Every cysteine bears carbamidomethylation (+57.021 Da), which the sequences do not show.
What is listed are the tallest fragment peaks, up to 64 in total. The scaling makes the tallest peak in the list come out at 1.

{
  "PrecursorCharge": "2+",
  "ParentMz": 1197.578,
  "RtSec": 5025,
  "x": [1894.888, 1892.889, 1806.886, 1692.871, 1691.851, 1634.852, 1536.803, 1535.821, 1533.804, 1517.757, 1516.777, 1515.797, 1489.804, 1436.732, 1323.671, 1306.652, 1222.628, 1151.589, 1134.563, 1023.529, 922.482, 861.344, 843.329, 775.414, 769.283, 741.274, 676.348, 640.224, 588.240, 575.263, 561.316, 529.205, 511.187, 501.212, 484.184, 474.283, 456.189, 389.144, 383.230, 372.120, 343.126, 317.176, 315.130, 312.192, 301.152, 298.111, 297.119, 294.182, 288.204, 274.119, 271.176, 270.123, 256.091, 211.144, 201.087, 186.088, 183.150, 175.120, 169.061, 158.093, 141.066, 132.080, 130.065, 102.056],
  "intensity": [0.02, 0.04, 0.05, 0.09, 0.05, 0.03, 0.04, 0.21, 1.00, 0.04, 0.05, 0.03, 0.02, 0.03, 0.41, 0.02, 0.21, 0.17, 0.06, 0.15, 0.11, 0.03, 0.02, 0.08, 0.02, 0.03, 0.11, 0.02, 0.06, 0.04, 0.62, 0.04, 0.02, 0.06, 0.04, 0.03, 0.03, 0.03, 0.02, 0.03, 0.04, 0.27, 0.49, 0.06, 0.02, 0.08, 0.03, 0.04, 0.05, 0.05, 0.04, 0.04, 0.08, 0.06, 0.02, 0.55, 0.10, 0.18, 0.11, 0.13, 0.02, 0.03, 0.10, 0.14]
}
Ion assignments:
1533.80,y(13)
561.32,y(4)
186.09,b(2)
315.13,b(3)
1323.67,y(11)
1222.63,y(10)
175.12,y(1)
1151.59,y(9)
1023.53,y(8)
102.06,imm(E)
158.09,a(2)
676.35,y(5)
169.06,b(2)-NH3
922.48,y(7)
183.15,int PI-CO
775.41,y(6)
312.19,int TPI
211.14,int PI
588.24,b(5)
1134.56,y(9)-NH3
501.21,b(4)
1691.85,y(15)
1806.89,y(16)
274.12,int WS
1516.78,y(13)-NH3
288.20,y(2)
294.18,int TPI-H2O
271.18,y(2)-NH3
484.18,b(4)-NH3
1634.85,y(14)
297.12,b(3)-H2O
1515.80,y(13)-H2O
474.28,y(3)
389.14,int WSD
1436.73,y(12)
861.34,b(8)
201.09,int AE
843.33,b(8)-H2O
301.15,int TAQ
383.23,int PITA
1306.65,y(11)-NH3
Top hit: NAEWSDGTPITAQTFVDSWLR
Posterior probability: 0.99
Lower-ranked matches: none
Modifications: none; Formula: C107H156N28O35; Theoretical neutral mass: 2393.1288 Da; Share of listed intensity explained: 80%; Backbone bonds with an ion: 19 of 20; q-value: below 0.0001; Protein match: Solute-binding protein family 5 domain-containing protein (HMPREF9195_01266, A0AA87NS15); Protein positions: 105-125; Residues whose order the peaks leave open: N1-A2

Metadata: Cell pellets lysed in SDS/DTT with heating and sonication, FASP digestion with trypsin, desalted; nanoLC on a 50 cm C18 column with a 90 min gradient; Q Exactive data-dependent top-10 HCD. Conditions of this sample: material: cell pellet. The enzyme used for digestion was trypsin. Acquired on Q Exactive.